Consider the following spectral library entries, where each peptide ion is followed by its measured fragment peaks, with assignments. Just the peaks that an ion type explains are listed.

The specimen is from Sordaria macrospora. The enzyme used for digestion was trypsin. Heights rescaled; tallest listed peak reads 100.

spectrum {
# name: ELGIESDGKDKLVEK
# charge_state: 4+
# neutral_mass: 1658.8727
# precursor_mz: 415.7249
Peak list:
- 129.102 : 26 = y1-H2O
- 130.086 : 10 = y1-NH3
- 143.118 : 100 = internal LG-CO
- 147.112 : 19 = y1
- 171.112 : 16 = internal LG
- 185.164 : 5 = internal LV-CO
- 186.123 : 4 = internal GK
- 201.123 : 1 = internal VE-CO
- 203.066 : 2 = internal SD
- 213.159 : 3 = internal LV
- 215.138 : 28 = a2
- 225.123 : 19 = b2-H2O
- 229.118 : 2 = internal VE
- 243.133 : 6 = b2
- 258.144 : 14 = y2-H2O
- 276.155 : 13 = y2
- 300.154 : 3 = b3
- 306.185 : 2 = y8+++
- 373.540 : 2 = y10+++
- 375.223 : 12 = y3
- 429.245 : 3 = internal GKDK
- 430.264 : 3 = y7++
- 488.307 : 6 = y4
- 516.289 : 8 = y9++
- 550.798 : 2 = y10-H2O++
- 616.401 : 6 = y5
- 731.424 : 11 = y6
- 1118.603 : 34 = y10
- 1229.634 : 77 = y11-H2O
- 1247.643 : 58 = y11
}
Est. probability: 99%

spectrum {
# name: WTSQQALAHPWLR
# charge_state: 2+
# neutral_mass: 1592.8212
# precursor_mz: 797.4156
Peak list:
- 159.091 : 17 = W immonium
- 175.119 : 15 = y1
- 216.095 : 7 = internal SQ
- 260.139 : 6 = a2
- 288.133 : 11 = b2
- 288.202 : 3 = y2
- 344.155 : 6 = internal SQQ
- 357.155 : 7 = b3-H2O
- 415.193 : 4 = internal SQQA
- 474.282 : 4 = y3
- 485.210 : 5 = b4-H2O
- 554.305 : 7 = y4-NH3
- 571.334 : 100 = y4
- 631.279 : 5 = b5
- 653.854 : 10 = y11++
- 685.284 : 4 = b6-NH3
- 702.316 : 2 = b6
- 704.374 : 9 = y12++
- 708.393 : 54 = y5
- 779.433 : 54 = y6
- 788.406 : 3 = precursor-H2O++
- 788.902 : 10 = precursor-NH3++
- 892.513 : 53 = y7
- 963.550 : 60 = y8
- 1005.490 : 3 = b9-H2O
- 1006.461 : 3 = b9-NH3
- 1023.502 : 17 = b9
- 1074.574 : 8 = y9-NH3
- 1091.607 : 46 = y9
- 1219.664 : 11 = y10
- 1289.659 : 6 = y11-NH3
- 1306.701 : 39 = y11
- 1407.729 : 6 = y12
}
Est. probability: 99%

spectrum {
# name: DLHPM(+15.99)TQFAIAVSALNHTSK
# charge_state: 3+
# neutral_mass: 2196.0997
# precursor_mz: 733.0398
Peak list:
- 157.133 : 5 = internal AI-CO
- 171.113 : 4 = internal AV
- 185.128 : 4 = internal AI
- 187.107 : 2 = internal VS
- 201.124 : 2 = a2
- 234.145 : 3 = y2
- 335.192 : 2 = y3
- 366.177 : 9 = b3
- 454.243 : 2 = y4-H2O
- 472.254 : 9 = y4
- 586.292 : 16 = y5
- 699.374 : 18 = y6
- 770.417 : 21 = y7
- 839.372 : 19 = b7
- 857.448 : 69 = y8
- 938.496 : 2 = y9-H2O
- 939.485 : 3 = y9-NH3
- 956.514 : 37 = y9
- 986.437 : 45 = b8
- 993.472 : 5 = b9-CH4SO
- 1010.521 : 5 = y10-NH3
- 1027.552 : 50 = y10
- 1057.477 : 100 = b9
- 1140.623 : 10 = y11
- 1170.563 : 16 = b10
- 1241.595 : 17 = b11
}
Est. probability: 99%

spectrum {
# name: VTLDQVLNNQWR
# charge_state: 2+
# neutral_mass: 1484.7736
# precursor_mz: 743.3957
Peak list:
- 173.128 : 15 = a2
- 175.119 : 12 = y1
- 183.113 : 15 = b2-H2O
- 187.144 : 8 = internal TL-CO
- 197.128 : 3 = internal TL-H2O
- 200.140 : 3 = internal QV-CO
- 201.123 : 21 = b2
- 215.138 : 7 = internal TL
- 228.133 : 3 = internal QV
- 229.118 : 4 = internal LD
- 244.093 : 11 = internal DQ
- 296.196 : 11 = b3-H2O
- 312.156 : 3 = internal TLD-H2O
- 330.165 : 7 = internal TLD
- 343.162 : 6 = internal DQV
- 357.178 : 10 = internal LDQ
- 361.198 : 11 = y2
- 411.223 : 4 = b4-H2O
- 429.233 : 7 = b4
- 456.244 : 4 = internal LDQV
- 458.224 : 4 = internal TLDQ
- 489.255 : 8 = y3
- 539.281 : 9 = b5-H2O
- 540.270 : 3 = b5-NH3
- 557.292 : 9 = b5
- 586.267 : 2 = y4-NH3
- 603.300 : 15 = y4
- 638.347 : 4 = b6-H2O
- 656.354 : 3 = b6
- 700.312 : 5 = y5-NH3
- 717.342 : 48 = y5
- 813.400 : 8 = y6-NH3
- 830.426 : 100 = y6
- 929.497 : 47 = y7
- 1040.517 : 11 = y8-NH3
- 1057.554 : 33 = y8
- 1155.559 : 7 = y9-NH3
- 1172.578 : 51 = y9
- 1285.662 : 19 = y10
- 1386.705 : 2 = y11
}
Est. probability: 99%

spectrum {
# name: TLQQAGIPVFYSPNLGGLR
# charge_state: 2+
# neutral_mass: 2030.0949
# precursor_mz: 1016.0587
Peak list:
- 187.144 : 3 = a2
- 200.103 : 1 = internal QA
- 215.139 : 2 = b2
- 242.150 : 2 = internal LQ
- 257.125 : 6 = internal QQ
- 325.186 : 4 = b3-H2O
- 328.160 : 1 = internal QQA
- 343.198 : 4 = b3
- 370.208 : 3 = internal LQQ
- 453.246 : 3 = b4-H2O
- 454.232 : 4 = b4-NH3
- 471.257 : 4 = b4
- 507.257 : 1 = internal PVFY
- 524.283 : 2 = b5-H2O
- 542.293 : 3 = b5
- 581.304 : 4 = b6-H2O
- 599.314 : 5 = b6
- 684.405 : 2 = a7
- 694.390 : 4 = b7-H2O
- 712.400 : 5 = b7
- 726.426 : 5 = y7
- 813.457 : 7 = y8
- 976.518 : 5 = y9
- 1123.589 : 8 = y10
- 1222.660 : 1 = y11
- 1301.698 : 2 = y12-H2O
- 1302.701 : 2 = y12-H2O M+1
- 1319.710 : 100 = y12
- 1560.852 : 4 = y15
- 1561.855 : 6 = y15 M+1
}
Est. probability: 99%